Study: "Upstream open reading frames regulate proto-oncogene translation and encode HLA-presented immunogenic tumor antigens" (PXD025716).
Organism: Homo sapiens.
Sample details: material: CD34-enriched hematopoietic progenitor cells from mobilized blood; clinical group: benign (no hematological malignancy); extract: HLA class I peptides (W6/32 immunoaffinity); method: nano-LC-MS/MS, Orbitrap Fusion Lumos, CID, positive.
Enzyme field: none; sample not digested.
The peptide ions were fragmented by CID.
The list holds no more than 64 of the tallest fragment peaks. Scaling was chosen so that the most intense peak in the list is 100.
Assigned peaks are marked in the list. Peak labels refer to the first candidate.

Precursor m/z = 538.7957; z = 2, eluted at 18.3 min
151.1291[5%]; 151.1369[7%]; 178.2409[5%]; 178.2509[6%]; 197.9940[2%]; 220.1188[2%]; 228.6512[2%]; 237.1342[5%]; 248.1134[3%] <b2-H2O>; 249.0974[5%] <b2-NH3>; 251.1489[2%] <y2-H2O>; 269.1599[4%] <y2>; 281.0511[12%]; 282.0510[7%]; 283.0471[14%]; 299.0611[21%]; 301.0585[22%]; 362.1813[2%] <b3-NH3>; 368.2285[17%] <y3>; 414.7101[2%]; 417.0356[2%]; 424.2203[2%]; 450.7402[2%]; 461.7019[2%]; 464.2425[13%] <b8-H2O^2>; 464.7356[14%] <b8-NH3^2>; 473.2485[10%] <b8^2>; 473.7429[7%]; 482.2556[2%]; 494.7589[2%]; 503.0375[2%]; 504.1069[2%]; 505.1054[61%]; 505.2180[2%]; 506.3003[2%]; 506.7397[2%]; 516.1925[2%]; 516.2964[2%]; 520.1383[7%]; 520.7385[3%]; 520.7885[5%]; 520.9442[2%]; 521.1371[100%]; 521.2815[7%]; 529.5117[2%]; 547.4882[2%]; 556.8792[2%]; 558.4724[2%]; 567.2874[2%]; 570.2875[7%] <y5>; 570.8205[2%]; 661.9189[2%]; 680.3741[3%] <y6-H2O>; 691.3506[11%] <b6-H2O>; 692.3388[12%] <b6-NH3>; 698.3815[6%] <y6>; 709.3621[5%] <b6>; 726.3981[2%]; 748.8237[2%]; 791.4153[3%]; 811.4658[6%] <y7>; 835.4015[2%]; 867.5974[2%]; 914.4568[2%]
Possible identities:
1. QHIKSDVHL (prob. 0.99)
Theoretical neutral mass: 1075.5774 Da
Mass error: -0.6 ppm
Matched intensity: 25%
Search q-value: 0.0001
Protein match: Helicase-like transcription factor (HLTF, Q14527)
Organism: Homo sapiens
Stretches of unproven order: Q1-H2, S5-D6